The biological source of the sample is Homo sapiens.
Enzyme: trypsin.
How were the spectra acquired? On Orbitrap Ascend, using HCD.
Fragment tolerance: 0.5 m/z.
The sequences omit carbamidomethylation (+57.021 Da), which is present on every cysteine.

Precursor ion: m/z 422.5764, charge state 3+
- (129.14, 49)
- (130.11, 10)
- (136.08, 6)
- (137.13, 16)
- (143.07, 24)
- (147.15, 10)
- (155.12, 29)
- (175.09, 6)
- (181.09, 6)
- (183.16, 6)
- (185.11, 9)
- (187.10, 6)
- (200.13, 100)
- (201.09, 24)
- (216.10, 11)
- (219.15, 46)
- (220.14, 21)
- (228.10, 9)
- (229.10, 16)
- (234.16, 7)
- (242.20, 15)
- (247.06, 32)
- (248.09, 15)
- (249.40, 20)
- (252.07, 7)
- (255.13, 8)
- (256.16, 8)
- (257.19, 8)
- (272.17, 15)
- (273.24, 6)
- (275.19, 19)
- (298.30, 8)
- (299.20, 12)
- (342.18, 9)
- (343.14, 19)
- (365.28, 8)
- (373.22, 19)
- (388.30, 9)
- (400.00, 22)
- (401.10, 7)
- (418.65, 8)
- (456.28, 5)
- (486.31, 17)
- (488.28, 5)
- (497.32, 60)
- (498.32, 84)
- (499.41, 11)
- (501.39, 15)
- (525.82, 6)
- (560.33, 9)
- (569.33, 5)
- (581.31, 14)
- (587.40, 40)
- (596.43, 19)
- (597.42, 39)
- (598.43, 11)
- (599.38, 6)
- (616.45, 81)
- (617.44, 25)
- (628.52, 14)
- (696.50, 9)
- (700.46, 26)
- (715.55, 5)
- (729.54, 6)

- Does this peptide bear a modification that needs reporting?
  Yes (a heavy SILAC label on K5 and a heavy SILAC label on R11).

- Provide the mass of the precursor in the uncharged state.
  From (m/z − 1.00728) × 3 we get 1264.707 Da.

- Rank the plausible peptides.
  - SQVDK[Label:13C(6)15N(2)]LTLTSR[Label:13C(6)15N(4)] 0.99

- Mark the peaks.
  185.11 = y1+, 272.17 = y2+, 373.22 = y3+, 187.10 = y3++, 486.31 = y4+, 587.40 = y5+, 700.46 = y6+, 525.82 = y9++, 216.10 = b2+, 255.13 = y2-NH3+, 569.33 = y5-H2O+

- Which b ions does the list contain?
  b2.